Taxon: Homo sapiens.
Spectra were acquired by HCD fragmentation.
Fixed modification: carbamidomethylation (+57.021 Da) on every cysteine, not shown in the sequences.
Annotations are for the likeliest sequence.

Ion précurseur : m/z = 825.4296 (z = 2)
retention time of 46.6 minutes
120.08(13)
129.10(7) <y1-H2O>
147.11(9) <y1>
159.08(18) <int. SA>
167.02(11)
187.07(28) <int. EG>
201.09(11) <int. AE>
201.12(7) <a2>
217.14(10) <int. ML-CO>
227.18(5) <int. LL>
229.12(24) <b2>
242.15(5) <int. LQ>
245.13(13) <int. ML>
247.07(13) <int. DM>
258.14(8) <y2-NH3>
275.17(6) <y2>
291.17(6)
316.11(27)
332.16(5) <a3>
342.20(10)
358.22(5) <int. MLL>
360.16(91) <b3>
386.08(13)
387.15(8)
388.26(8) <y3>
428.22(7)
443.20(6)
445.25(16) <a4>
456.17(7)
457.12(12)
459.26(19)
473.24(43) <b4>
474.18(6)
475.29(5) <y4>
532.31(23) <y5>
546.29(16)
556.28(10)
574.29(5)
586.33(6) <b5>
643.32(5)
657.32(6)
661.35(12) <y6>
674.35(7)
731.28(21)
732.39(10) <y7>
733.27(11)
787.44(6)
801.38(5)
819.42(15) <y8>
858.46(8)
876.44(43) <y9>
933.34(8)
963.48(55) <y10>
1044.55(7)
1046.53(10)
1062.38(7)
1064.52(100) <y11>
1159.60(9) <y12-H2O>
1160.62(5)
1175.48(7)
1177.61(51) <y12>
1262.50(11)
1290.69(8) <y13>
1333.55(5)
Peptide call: IDMLLTSGSAEGSLQK (0.99)
Chemical formula: C69H120N18O26S; Calculated mass: 1648.8342 Da; Bonds covered: 14 of 15; Protein match: Outer dynein arm-docking complex subunit 4 (ODAD4, Q96NG3); Residues: 281-296; Species: Homo sapiens; Observed mass: 1648.845 Da; Residues whose order the peaks leave open: I1-D2